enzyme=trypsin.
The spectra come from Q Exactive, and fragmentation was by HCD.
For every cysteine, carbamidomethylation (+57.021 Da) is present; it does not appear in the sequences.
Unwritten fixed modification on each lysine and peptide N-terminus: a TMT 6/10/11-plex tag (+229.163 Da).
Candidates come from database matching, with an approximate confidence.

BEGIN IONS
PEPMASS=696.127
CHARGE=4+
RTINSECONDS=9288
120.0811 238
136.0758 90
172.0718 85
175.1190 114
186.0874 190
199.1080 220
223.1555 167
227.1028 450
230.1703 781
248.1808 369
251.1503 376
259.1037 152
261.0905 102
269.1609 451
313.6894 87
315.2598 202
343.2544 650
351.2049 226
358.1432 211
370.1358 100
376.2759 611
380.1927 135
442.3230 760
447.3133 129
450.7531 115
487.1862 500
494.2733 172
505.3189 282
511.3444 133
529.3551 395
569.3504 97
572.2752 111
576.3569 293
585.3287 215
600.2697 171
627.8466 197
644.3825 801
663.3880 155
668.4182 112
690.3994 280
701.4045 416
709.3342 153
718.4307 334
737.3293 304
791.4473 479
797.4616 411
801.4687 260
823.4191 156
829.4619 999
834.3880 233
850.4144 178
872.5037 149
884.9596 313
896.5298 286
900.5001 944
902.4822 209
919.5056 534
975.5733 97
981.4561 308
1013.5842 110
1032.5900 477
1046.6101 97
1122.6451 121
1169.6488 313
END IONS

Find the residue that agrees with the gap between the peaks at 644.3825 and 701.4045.
The interval measures 57.0220 and matches glycine (G), residue mass 57.0215.

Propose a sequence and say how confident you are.
LVSDGQALPEMEIHLQTNAEK 99%

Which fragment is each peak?
186.09 is internal GQ; 199.11 is internal PE-CO; 223.16 is internal IH-CO; 227.10 is internal PE; 230.17 is cleaved tag; 251.15 is internal IH; 261.09 is internal EM; 315.26 is a_1; 343.25 is b_1; 358.14 is internal PEM; 376.28 is y_1; 380.19 is internal EIH; 442.32 is b_2; 487.19 is internal PEME; 505.32 is y_2; 511.34 is b_3-H2O; 529.36 is b_3; 576.36 is y_3; 585.33 is y_8²⁺; 600.27 is internal PEMEI; 644.38 is b_4; 690.40 is y_4; 701.40 is b_5; 737.33 is internal PEMEIH; 791.45 is y_5; 801.47 is a_6; 829.46 is b_6; 872.50 is a_7; 884.96 is y_13²⁺; 900.50 is b_7; 902.48 is y_6-NH3; 919.51 is y_6; 1013.58 is b_8; 1032.59 is y_7; 1169.65 is y_8
Probable co-eluting peptide: LPEVEVPQHL [z=2] - 269.16 is y_2; 494.27 is y_4; 569.35 is b_3; 668.42 is b_4; 797.46 is b_5; 896.53 is b_6